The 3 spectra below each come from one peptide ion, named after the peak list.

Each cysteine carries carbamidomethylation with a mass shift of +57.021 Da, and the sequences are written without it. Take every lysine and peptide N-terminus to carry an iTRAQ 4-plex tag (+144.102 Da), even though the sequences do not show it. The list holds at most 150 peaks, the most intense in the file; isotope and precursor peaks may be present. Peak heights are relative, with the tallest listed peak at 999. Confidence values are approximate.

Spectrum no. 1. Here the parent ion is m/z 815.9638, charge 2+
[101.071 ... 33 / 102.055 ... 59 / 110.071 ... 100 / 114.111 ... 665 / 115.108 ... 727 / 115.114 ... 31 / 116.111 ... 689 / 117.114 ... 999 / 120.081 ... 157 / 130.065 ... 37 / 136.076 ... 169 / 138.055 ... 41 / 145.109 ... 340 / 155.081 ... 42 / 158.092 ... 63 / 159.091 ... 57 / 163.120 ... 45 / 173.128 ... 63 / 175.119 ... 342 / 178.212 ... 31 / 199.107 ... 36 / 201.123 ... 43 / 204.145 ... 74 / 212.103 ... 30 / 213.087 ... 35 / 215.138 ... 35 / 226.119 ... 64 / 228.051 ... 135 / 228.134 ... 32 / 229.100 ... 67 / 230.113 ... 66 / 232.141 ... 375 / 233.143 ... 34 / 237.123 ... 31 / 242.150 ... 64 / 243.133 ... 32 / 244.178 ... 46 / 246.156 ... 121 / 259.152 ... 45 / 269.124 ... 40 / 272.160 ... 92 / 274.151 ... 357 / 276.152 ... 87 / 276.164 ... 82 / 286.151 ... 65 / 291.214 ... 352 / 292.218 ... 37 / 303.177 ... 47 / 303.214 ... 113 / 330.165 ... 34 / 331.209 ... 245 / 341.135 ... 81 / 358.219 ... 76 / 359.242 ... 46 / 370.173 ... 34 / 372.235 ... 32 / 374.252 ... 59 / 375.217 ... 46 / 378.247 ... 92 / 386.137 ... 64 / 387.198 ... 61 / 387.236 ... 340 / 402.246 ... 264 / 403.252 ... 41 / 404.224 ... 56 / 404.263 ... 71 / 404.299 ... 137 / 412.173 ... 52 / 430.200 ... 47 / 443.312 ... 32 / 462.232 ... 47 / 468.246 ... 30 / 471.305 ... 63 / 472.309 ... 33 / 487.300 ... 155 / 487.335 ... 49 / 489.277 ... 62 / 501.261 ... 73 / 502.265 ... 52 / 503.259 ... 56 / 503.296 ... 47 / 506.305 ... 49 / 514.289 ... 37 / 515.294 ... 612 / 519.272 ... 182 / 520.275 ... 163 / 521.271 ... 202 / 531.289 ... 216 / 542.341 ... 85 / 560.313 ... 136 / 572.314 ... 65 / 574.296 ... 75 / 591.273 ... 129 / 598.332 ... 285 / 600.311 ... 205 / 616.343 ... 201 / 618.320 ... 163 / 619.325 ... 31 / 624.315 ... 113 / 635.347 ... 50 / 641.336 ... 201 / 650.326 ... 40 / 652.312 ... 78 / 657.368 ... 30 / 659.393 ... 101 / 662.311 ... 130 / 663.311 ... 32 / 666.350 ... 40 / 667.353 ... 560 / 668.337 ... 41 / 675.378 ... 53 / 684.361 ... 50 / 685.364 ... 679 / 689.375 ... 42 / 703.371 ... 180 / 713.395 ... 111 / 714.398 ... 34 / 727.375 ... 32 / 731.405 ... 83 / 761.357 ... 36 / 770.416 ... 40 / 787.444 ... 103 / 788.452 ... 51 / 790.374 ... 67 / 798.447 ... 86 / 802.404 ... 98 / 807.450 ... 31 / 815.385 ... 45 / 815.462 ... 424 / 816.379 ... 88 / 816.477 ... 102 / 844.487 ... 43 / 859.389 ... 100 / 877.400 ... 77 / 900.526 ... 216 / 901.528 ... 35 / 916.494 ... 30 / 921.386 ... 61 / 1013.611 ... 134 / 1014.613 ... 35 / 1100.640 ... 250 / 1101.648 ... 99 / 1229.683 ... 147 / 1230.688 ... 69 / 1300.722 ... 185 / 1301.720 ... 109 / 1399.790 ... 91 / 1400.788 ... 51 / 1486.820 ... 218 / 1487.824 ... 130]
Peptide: SVAESLLQVGVTQR
Confidence: 99%
Runners-up: none
Matched intensity: 44%
Backbone bonds with an ion: 12 of 13
Organism: Mus musculus
Residues the ladder does not order: Q8-V9
Assigned peaks:
Q immonium: 101.071
E immonium: 102.055
tag reporter: 114.111
tag reporter: 115.108
tag reporter: 115.114
tag reporter: 116.111
tag reporter: 117.114
whole tag: 145.109
y1-NH3: 158.092
y1: 175.119
a1: 204.145
b1: 232.141
b1 13C: 233.143
y2-NH3: 286.151
y2: 303.177
a2: 303.214
internal ESL: 330.165
b2: 331.209
a3: 374.252
y3-NH3: 387.198
b3: 402.246
b3 13C: 403.252
y3: 404.224
y4: 503.296
b4: 531.289
y5: 560.313
b5-H2O: 600.311
b5: 618.320
b5 13C: 619.325
b6-H2O: 713.395
b6-H2O 13C: 714.398
b6: 731.405
y7-NH3: 770.416
y7: 787.444
y7 13C: 788.452
precursor-NH3++: 807.450
b7: 844.487
y8: 900.526
y8 13C: 901.528
y9: 1013.611
y9 13C: 1014.613
y10: 1100.640
y10 13C: 1101.648
y11: 1229.683
y11 13C: 1230.688
y12: 1300.722
y12 13C: 1301.720
y13: 1399.790
y13 13C: 1400.788

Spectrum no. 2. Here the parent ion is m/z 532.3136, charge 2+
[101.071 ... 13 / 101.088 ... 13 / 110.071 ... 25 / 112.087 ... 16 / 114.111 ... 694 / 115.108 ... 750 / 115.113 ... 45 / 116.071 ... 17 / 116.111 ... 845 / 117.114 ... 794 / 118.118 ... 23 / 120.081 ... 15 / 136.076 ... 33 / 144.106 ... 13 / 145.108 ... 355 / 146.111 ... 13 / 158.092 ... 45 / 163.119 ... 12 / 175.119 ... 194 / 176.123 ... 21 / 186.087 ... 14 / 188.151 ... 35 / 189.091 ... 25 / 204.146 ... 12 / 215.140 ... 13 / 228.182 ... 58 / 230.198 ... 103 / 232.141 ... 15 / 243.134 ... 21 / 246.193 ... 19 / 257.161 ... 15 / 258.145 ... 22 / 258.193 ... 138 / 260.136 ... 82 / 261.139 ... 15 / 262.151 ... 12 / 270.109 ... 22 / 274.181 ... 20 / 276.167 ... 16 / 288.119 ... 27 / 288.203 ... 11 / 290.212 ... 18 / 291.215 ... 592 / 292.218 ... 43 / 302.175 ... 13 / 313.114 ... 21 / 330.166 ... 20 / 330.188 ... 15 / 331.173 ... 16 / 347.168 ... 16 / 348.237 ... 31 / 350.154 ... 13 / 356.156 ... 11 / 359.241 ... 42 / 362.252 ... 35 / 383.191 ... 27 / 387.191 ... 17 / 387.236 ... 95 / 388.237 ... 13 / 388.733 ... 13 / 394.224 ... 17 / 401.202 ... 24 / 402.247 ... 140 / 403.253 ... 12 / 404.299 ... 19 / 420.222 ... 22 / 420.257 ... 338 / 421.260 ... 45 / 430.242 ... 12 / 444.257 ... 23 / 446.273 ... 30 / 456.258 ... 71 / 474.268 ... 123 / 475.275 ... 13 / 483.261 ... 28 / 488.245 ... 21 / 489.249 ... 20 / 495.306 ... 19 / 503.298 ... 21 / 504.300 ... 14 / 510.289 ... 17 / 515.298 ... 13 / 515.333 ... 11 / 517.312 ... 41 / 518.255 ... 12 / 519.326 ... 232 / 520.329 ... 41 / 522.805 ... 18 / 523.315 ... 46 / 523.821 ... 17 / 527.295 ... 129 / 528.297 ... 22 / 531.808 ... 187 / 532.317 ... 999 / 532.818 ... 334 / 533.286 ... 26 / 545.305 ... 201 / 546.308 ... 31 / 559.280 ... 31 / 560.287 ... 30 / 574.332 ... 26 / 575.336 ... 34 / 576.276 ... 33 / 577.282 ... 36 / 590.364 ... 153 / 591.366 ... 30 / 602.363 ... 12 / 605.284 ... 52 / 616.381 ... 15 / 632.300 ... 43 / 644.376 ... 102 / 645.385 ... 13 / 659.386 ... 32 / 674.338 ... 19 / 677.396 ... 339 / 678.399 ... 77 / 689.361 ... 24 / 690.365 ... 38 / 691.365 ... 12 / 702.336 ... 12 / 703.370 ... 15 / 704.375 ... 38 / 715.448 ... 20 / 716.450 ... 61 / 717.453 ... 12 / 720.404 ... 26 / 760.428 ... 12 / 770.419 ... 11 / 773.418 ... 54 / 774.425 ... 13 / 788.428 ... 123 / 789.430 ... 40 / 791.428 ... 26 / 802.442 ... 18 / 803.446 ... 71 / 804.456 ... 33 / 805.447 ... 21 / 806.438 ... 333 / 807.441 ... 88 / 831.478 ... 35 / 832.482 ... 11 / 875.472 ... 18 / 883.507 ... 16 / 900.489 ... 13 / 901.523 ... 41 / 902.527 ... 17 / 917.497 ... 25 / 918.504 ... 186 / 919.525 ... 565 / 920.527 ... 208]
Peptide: LESAVEK
Confidence: 99%
Runners-up: none
Matched intensity: 72%
Backbone bonds with an ion: 6 of 6
Organism: Mus musculus
Residues the ladder does not order: none
Assigned peaks:
tag reporter: 114.111
tag reporter: 115.108
tag reporter: 115.113
tag reporter: 116.111
tag reporter: 117.114
tag reporter 13C: 118.118
whole tag: 145.108
whole tag 13C: 146.111
a1: 230.198
internal SAV: 258.145
b1: 258.193
internal ESA-H2O: 270.109
internal ESA: 288.119
y1: 291.215
y1 13C: 292.218
a2: 359.241
b2: 387.236
b2 13C: 388.237
y2-H2O: 402.247
y2-H2O 13C: 403.253
y2: 420.257
y2 13C: 421.260
a3: 446.273
b3-H2O: 456.258
b3: 474.268
b3 13C: 475.275
a4: 517.312
y3: 519.326
y3 13C: 520.329
precursor-H2O++: 523.315
precursor-H2O++ 13C: 523.821
b4-H2O: 527.295
b4-H2O 13C: 528.297
precursor++: 532.317
precursor++ 13C: 532.818
b4: 545.305
b4 13C: 546.308
y4: 590.364
y4 13C: 591.366
a5: 616.381
b5: 644.376
b5 13C: 645.385
y5-H2O: 659.386
y5: 677.396
y5 13C: 678.399
b6: 773.418
b6 13C: 774.425
y6-H2O: 788.428
y6-H2O 13C: 789.430
y6: 806.438
y6 13C: 807.441

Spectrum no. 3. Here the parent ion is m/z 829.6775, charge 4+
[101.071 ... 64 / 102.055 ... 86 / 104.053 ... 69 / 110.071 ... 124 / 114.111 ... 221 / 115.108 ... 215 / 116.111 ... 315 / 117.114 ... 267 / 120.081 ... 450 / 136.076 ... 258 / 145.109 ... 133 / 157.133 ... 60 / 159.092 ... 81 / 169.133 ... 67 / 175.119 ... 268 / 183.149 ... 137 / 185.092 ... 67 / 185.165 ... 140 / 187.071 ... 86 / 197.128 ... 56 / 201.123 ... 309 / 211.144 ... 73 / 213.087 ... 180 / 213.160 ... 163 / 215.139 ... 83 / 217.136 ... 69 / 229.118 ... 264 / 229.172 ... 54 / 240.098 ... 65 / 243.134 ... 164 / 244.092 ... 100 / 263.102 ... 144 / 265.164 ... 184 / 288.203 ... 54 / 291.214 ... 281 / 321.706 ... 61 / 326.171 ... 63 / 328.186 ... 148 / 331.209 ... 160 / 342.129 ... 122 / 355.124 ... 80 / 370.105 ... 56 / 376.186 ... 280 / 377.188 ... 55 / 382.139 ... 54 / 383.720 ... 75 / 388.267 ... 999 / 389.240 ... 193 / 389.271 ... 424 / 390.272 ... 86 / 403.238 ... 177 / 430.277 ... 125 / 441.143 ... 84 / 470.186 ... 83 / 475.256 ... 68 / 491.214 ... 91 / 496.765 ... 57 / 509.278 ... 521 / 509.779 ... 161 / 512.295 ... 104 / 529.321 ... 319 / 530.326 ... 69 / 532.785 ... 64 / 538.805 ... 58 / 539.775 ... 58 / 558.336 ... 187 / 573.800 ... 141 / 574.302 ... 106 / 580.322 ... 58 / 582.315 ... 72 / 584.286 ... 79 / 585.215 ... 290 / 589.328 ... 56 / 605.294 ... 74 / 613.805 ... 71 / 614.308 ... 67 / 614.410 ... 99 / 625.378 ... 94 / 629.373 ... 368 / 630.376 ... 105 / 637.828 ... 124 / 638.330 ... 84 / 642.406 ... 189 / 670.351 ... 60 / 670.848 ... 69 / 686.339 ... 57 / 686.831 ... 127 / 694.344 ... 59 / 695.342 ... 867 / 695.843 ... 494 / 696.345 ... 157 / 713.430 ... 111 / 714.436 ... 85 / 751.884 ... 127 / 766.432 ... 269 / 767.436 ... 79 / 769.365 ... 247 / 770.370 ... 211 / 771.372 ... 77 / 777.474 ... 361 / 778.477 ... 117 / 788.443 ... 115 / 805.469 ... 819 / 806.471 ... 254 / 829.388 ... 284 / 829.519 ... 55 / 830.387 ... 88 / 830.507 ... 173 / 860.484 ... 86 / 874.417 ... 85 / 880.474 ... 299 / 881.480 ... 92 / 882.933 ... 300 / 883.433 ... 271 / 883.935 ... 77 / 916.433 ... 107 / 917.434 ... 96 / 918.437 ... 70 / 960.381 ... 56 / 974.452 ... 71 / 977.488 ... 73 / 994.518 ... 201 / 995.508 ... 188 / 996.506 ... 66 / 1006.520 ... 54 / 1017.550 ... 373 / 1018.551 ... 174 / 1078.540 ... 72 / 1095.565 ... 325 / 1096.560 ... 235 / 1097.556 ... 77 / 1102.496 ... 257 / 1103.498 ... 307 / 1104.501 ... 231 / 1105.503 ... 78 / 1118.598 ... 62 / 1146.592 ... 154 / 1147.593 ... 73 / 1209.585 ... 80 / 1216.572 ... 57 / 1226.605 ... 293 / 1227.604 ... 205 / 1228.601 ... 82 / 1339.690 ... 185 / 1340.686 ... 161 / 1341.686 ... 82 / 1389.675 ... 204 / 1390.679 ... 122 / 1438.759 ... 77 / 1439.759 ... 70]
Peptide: LRDLYPDEQDLFDIVLMTNNHAQVGVR
Confidence: 99%
Runners-up: none
Matched intensity: 71%
Backbone bonds with an ion: 21 of 26
Organism: Mus musculus
Residues the ladder does not order: L1-D3, P6-D7, F12-D13, G25-V26
Assigned peaks:
Q immonium: 101.071
E immonium: 102.055
M immonium: 104.053
H immonium: 110.071
tag reporter: 114.111
tag reporter: 115.108
tag reporter: 116.111
tag reporter: 117.114
F immonium: 120.081
Y immonium: 136.076
whole tag: 145.109
y1: 175.119
internal PD-CO: 185.092
internal IV-CO: 185.165
internal DL-CO: 201.123
internal PD: 213.087
internal IV: 213.160
internal DL: 229.118
internal QD: 244.092
internal FD: 263.102
b3++: 265.164
b4++: 321.706
internal DIV: 328.186
y3: 331.209
internal PDE: 342.129
internal DLF: 376.186
internal DLF 13C: 377.188
y7++: 383.720
b5++: 403.238
y4: 430.277
internal PDEQ: 470.186
internal FDIV: 475.256
internal DLFD: 491.214
b7++: 509.278
b7++ 13C: 509.779
b3-NH3: 512.295
b3: 529.321
b3 13C: 530.326
y10-NH3++: 539.775
y5: 558.336
b8++: 573.800
b8++ 13C: 574.302
internal PDEQD: 585.215
y11-NH3++: 605.294
y11++: 613.805
y11++ 13C: 614.308
a4: 614.410
b4-NH3: 625.378
y6: 629.373
y6 13C: 630.376
b9++: 637.828
b9++ 13C: 638.330
b4: 642.406
y12++: 670.351
y12++ 13C: 670.848
b10-H2O++: 686.339
b10-NH3++: 686.831
b10++: 695.342
b10++ 13C: 695.843
b10++ 13C2: 696.345
b11++: 751.884
y7: 766.432
y7 13C: 767.436
a5: 777.474
a5 13C: 778.477
b5-NH3: 788.443
b5: 805.469
b5 13C: 806.471
b13-NH3++: 874.417
y8: 880.474
y8 13C: 881.480
b13++: 882.933
b13++ 13C: 883.433
b13++ 13C2: 883.935
y9-NH3: 977.488
y9: 994.518
b7: 1017.550
b7 13C: 1018.551
y10-NH3: 1078.540
y10: 1095.565
y10 13C: 1096.560
y10 13C2: 1097.556
a8: 1118.598
b8: 1146.592
b8 13C: 1147.593
y11-NH3: 1209.585
y11: 1226.605
y11 13C: 1227.604
y11 13C2: 1228.601
y12: 1339.690
y12 13C: 1340.686
y12 13C2: 1341.686
b10: 1389.675
b10 13C: 1390.679
y13: 1438.759
y13 13C: 1439.759

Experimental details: Sample from Mus musculus. The sample: material: sperm; itraq mix: Cmtm4 knockout and wild type. Digestion of the proteins employed trypsin. Spectrometer: Q Exactive.